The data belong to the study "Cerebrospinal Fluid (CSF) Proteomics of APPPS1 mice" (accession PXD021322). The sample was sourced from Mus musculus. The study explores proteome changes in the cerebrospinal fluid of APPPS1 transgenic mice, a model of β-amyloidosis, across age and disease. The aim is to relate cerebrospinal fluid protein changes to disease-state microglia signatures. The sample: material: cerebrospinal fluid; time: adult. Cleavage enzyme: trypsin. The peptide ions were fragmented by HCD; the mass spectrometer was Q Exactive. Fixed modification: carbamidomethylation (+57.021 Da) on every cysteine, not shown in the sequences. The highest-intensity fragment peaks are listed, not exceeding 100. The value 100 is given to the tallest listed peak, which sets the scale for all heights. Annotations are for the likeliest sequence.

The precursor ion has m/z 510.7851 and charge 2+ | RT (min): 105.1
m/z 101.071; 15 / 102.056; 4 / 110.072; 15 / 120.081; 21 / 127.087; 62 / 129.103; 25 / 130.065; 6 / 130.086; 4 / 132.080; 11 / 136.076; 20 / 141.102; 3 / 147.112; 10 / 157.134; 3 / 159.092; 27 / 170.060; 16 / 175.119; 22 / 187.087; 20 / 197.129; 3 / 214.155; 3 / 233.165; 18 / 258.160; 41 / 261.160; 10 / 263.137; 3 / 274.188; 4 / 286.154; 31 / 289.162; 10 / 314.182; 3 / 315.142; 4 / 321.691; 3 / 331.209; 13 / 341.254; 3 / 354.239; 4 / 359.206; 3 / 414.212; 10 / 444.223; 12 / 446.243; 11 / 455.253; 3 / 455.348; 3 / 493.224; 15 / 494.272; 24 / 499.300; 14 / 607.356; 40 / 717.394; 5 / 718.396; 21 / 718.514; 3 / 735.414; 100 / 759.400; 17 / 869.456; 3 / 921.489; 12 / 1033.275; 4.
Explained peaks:
m/z 175.119: y1+
m/z 274.188: y2+
m/z 331.209: y3+
m/z 494.272: y4+
m/z 607.356: y5+
m/z 735.414: y6+
m/z 921.489: y7+
m/z 286.154: b2+
m/z 414.212: b3+
m/z 314.182: y3-NH3+
m/z 258.160: a2+
m/z 315.142: int. WQ
m/z 101.071: Imm-Q
m/z 136.076: Imm-Y
m/z 159.092: Imm-W
Assignment: VWQLYGVR - confident
Mods: none
Calculated monoisotopic mass: 1019.5553 Da
Share of listed intensity explained: 50%
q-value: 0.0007
From protein: Matrix metalloproteinase-17 (Mmp17, Q9R0S3)
Measured neutral mass: 1019.556 Da
Order not shown by the fragments: none